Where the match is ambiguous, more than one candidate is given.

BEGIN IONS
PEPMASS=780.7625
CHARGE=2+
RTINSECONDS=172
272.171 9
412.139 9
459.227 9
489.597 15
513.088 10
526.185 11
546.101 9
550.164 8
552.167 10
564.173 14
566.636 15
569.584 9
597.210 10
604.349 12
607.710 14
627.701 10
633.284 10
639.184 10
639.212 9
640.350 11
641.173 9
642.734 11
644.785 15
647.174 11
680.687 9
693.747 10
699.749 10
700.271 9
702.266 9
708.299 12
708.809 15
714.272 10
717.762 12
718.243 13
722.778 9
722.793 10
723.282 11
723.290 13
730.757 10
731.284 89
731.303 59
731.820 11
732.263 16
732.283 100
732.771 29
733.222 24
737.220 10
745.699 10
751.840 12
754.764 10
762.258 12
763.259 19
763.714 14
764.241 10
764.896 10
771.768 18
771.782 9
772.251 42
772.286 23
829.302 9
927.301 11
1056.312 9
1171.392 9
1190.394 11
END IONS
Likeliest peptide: Y(ph)M(ox)VENHGEDY(ph)K, fairly confident
Elemental formula: C60H87N15O28P2S | Theoretical neutral mass: 1559.5041 Da | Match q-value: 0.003 | Neutral mass: 1559.510 Da
Fragment assignments:
* 733.22 = b5
* 927.30 = b7
* 1171.39 = b9
* 771.77 = precursor-H2O++
* 772.25 = precursor-NH3++

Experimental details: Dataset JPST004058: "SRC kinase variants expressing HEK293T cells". The analysed material came from Homo sapiens. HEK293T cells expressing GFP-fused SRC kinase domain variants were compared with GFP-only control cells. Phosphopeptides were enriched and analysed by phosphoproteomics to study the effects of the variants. The sample: strain: HEK293T; material: cell lysate; extract: TiO2 phosphopeptide enrichment; genotype: GFP only (control). Cleaved with trypsin.